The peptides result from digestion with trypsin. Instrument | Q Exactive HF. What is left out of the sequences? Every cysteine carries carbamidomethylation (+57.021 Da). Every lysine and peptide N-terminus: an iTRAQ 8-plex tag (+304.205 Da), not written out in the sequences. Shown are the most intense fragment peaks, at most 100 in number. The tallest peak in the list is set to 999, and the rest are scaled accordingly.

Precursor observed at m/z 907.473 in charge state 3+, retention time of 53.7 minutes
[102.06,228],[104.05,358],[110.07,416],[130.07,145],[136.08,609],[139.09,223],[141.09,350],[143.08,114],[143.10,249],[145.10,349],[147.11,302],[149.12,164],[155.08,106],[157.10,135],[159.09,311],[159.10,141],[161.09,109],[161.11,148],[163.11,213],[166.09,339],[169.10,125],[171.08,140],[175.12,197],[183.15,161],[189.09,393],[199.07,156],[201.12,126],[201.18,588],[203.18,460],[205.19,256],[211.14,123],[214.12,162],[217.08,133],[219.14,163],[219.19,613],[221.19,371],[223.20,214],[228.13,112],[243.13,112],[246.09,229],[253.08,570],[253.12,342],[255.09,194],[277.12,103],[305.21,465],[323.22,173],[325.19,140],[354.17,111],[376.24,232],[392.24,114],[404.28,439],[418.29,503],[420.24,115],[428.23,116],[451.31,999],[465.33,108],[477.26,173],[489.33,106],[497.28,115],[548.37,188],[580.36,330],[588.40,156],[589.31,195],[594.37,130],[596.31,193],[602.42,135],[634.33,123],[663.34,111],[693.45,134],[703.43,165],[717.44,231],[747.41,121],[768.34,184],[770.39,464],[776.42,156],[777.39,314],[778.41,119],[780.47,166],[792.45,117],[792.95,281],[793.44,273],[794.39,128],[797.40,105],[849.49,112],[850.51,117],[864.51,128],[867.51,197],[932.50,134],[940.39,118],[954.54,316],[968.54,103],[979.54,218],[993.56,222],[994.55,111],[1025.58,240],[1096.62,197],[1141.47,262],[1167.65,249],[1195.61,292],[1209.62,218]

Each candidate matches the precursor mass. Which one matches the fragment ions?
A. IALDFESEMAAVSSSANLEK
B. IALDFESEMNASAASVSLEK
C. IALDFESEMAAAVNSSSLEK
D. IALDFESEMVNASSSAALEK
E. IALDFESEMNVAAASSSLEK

Chosen: E (IALDFESEMNVAAASSSLEK).

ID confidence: 99%
Identified fragments:
y1+: 451.31
b1+: 418.29
imm(M): 104.05
y2+: 580.36
y6+: 954.54
y9+: 1167.65
y7+: 1025.58
b4+: 717.44
imm(E): 102.06
b6+: 993.56
b8+: 1209.62
y5+: 867.51
y8+: 1096.62
y4+: 780.47
int(AAA): 214.12
b3+: 602.42
y3+: 693.45
b5+: 864.51
y12-H2O++: 747.41
y5-H2O+: 849.49
b2+: 489.33